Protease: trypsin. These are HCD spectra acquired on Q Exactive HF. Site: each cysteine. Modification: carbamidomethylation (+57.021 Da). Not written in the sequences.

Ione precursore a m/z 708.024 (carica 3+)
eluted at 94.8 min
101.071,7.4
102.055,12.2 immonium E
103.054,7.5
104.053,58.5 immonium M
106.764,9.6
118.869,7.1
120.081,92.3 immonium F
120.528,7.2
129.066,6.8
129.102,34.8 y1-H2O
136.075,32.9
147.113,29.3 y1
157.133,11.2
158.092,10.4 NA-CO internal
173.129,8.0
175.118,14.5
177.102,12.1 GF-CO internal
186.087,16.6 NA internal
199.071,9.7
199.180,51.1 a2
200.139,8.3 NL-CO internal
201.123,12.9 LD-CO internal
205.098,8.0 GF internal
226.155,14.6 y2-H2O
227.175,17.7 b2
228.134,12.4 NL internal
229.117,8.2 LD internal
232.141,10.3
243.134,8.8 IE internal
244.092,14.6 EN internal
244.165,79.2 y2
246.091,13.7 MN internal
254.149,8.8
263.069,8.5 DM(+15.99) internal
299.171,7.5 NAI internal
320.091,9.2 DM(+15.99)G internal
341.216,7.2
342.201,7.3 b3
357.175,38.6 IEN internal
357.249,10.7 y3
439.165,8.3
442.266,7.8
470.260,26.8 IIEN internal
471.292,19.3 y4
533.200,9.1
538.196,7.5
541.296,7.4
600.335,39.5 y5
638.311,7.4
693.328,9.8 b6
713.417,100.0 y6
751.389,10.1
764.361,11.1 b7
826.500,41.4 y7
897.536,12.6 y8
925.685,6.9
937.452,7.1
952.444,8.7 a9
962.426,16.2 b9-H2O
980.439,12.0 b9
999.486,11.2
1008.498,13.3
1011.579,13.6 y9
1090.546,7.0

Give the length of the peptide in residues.
19 residues in total.

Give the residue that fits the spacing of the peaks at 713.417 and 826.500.
Subtraction gives 113.083, which matches the residue mass of leucine or isoleucine (L/I) (113.084).

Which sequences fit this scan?
1. ILDM(+15.99)GFADTMNAIIENLPK | 99%

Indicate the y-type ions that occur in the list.
y1, y2, y3, y4, y5, y6, y7, y8 and y9.